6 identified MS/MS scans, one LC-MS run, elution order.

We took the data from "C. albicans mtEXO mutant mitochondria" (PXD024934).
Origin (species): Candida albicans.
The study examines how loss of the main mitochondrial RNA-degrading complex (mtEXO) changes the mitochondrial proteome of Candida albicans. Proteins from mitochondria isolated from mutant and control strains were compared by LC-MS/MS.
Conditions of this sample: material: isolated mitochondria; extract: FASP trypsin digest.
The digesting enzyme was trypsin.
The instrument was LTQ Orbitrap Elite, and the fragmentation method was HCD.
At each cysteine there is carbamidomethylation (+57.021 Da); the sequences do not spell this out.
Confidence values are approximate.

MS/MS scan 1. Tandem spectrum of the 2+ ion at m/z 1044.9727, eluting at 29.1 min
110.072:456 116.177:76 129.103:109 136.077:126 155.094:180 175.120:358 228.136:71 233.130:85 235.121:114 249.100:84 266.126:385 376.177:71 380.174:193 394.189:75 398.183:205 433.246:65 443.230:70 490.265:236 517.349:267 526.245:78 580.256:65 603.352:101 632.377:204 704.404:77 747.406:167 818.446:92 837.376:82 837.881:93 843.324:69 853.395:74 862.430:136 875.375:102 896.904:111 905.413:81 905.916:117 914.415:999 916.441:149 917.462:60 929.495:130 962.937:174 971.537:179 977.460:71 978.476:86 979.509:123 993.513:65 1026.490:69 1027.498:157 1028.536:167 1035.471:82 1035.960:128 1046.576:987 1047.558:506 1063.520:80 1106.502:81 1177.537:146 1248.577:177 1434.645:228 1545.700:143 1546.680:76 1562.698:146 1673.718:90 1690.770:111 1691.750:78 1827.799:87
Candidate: YPHQQGEAAEDDDDTLKR via the M+1 peak, almost certain, 99%
PTMs: none | Calculated monoisotopic mass: 2086.9192 Da | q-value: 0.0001 | Protein's organism: Candida albicans
Interpreted peaks: y1 +R (175.12) | y4 +TLK (517.35) | y5 +D (632.38) | y6 +D (747.41) | y7 +D (862.43) | y8 +D (977.46) | y9 +E (1106.50) | y10 +A (1177.54) | y11 +A (1248.58) | y13 +GE (1434.65) | y14 +Q (1562.70) | y15 +Q (1690.77) | y16++ +H (914.42) | y17++ +P (962.94) | b3 +YPH (398.18) | b4 +Q (526.25) | y15-NH3++ (837.38) | y16-H2O++ (905.41) | b3-H2O (380.17) | a2 (233.13) | precursor-H2O++ (1035.47) | precursor-NH3++ (1035.96) | int PH (235.12) | int HQ (266.13) | int HQQ (394.19) | imm H (110.07) | imm Y (136.08) | y15-NH3++ isotope (837.88) | y16-H2O++ isotope (905.92)

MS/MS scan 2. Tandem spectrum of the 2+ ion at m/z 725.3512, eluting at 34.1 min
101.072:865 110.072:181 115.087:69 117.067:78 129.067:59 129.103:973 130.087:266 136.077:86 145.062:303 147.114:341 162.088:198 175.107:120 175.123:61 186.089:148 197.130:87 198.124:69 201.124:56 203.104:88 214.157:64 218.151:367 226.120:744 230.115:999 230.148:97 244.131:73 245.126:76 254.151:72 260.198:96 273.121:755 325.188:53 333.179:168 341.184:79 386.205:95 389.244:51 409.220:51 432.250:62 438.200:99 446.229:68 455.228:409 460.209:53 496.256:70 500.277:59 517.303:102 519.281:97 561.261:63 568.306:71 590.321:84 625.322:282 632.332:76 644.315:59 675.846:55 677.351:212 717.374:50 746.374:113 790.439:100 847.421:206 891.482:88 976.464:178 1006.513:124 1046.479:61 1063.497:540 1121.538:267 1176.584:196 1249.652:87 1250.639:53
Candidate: SGQLSETNDQELK via the M+1 peak, almost certain, 99%
PTMs: none | Calculated monoisotopic mass: 1447.6791 Da | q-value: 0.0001 | Protein's organism: Candida albicans
Interpreted peaks: y1 +K (147.11) | y2 +L (260.20) | y3 +E (389.24) | y4 +Q (517.30) | y5 +D (632.33) | y6 +N (746.37) | y7 +T (847.42) | y8 +E (976.46) | y9 +S (1063.50) | y10 +L (1176.58) | b2 +SG (145.06) | b3 +Q (273.12) | b4 +L (386.21) | y1-H2O (129.10) | y1-NH3 (130.09) | y4-NH3 (500.28) | y9-NH3 (1046.48) | y11-NH3++ (644.32) | b5-H2O (455.23) | a2 (117.07) | a3 (245.13) | imm Q (101.07)

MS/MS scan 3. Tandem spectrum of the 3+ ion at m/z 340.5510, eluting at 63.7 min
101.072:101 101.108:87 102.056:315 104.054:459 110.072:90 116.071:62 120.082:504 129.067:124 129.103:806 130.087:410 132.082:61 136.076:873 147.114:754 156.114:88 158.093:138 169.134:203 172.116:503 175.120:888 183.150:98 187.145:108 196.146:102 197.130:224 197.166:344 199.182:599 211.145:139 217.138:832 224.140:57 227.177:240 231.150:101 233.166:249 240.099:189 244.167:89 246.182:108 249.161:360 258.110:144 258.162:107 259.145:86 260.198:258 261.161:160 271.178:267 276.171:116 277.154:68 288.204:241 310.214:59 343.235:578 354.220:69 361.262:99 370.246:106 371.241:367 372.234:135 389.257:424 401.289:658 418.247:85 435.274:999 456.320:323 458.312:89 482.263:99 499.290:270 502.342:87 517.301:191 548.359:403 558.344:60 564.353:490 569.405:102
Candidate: KFLIEQLK via the M+1 peak, almost certain, 98%
PTMs: none | Calculated monoisotopic mass: 1017.6223 Da | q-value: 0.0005 | Protein's organism: Candida albicans
Interpreted peaks: y1 +K (147.11) | y2 +L (260.20) | y4 +EQ (517.30) | b2 +KF (276.17) | b3 +L (389.26) | b4 +I (502.34) | y1-H2O (129.10) | y1-NH3 (130.09) | y3-H2O (370.25) | y4-H2O (499.29) | b2-H2O (258.16) | b2-NH3 (259.15) | a1 (101.11) | a3 (361.26) | imm Q (101.07) | imm E (102.06) | imm F (120.08)

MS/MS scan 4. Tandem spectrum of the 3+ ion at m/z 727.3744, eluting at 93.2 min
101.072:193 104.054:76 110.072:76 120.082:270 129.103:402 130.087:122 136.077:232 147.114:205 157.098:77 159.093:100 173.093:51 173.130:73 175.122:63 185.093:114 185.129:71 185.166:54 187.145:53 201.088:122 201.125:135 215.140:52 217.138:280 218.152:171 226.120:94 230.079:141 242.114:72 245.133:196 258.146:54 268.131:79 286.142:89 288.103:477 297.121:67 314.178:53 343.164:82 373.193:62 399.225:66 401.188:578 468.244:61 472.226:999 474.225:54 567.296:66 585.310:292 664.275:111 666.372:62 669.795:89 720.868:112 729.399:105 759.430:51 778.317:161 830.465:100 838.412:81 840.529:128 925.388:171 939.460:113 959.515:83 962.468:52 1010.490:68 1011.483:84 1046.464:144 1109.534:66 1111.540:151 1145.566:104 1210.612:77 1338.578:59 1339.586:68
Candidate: LKN(+0.98)GLLSIPSTQFNGCNDAK via the M+2 peak, highly likely, 90%
PTMs: deamidation on N3 | Calculated monoisotopic mass: 2177.0787 Da | Protein's organism: Candida albicans
Interpreted peaks: y1 +K (147.11) | y2 +A (218.15) | y6 (664.28) | y7 +N (778.32) | y8 +F (925.39) | y12 (1338.58) | y12++ (669.80) | b8 (840.53) | y1-H2O (129.10) | y1-NH3 (130.09) | y2-NH3 (201.13) | imm Q (101.07) | imm F (120.08) | y12 isotope (1339.59)

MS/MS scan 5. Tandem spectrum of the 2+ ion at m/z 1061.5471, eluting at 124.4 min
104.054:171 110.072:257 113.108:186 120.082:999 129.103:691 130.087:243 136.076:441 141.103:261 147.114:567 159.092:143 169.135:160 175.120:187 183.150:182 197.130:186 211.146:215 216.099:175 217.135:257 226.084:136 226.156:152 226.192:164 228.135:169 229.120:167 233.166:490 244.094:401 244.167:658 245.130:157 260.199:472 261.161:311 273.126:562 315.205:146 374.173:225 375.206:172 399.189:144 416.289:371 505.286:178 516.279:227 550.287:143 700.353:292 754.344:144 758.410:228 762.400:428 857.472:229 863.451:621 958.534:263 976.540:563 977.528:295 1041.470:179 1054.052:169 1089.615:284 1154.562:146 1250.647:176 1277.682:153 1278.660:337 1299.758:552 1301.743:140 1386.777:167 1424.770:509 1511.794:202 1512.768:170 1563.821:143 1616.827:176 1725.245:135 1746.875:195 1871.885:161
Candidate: FLNEDDSPLLLTGSSDGVIK via the M+2 peak, almost certain, 99%
PTMs: none | Calculated monoisotopic mass: 2119.0685 Da | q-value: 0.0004 | Protein's organism: Candida albicans
Interpreted peaks: y1 +K (147.11) | y2 +I (260.20) | y4 +GV (416.29) | y8 (762.40) | y9 +T (863.45) | y10 +L (976.54) | y11 +L (1089.62) | y13 +PL (1299.76) | y14 +S (1386.78) | y16 +DD (1616.83) | b2 +FL (261.16) | b3 +N (375.21) | y1-H2O (129.10) | y1-NH3 (130.09) | y10-H2O (958.53) | a2 (233.17) | imm F (120.08)

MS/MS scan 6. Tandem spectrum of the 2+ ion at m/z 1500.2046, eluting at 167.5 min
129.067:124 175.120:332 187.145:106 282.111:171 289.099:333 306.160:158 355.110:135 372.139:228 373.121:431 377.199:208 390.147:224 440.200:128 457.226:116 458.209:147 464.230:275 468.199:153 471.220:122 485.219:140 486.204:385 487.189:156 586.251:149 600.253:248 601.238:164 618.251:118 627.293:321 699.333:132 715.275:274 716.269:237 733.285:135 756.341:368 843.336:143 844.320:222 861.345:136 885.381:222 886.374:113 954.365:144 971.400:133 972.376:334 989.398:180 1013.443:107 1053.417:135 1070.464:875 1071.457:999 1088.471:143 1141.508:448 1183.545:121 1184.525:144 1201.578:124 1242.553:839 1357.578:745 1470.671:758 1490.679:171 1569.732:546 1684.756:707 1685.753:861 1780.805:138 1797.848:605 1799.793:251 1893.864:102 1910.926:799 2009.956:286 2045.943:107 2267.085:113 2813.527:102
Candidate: QCTIDDQQVLLDVLDTAGQEEYSAMR via the M+1 peak, almost certain, 99%
PTMs: only the fixed ones | Calculated monoisotopic mass: 2997.3696 Da | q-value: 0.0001 | Protein's organism: Candida albicans
Interpreted peaks: y1 +R (175.12) | y2 +M (306.16) | y3 +A (377.20) | y4 +S (464.23) | y5 +Y (627.29) | y6 +E (756.34) | y7 +E (885.38) | y8 +Q (1013.44) | y9 +G (1070.46) | y10 +A (1141.51) | y11 +T (1242.55) | y12 +D (1357.58) | y13 +L (1470.67) | y14 +V (1569.73) | y15 +D (1684.76) | y16 +L (1797.85) | y17 +L (1910.93) | b2 +QC (289.10) | b3 +T (390.15) | b5 +ID (618.25) | b6 +D (733.29) | b7 +Q (861.35) | b8 +Q (989.40) | b9 +V (1088.47) | b10 +L (1201.58) | y16-NH3 (1780.81) | b3-H2O (372.14) | b3-NH3 (373.12) | b4-H2O (485.22) | b4-NH3 (486.20) | b5-H2O (600.25) | b5-NH3 (601.24) | b6-H2O (715.28) | b6-NH3 (716.27) | b7-H2O (843.34) | b7-NH3 (844.32) | b8-H2O (971.40) | b8-NH3 (972.38) | b9-NH3 (1071.46) | b10-H2O (1183.55) | b10-NH3 (1184.53) | precursor-H2O++ (1490.68) | int AG (129.07) | int DQQV (471.22) | y15 isotope (1685.75)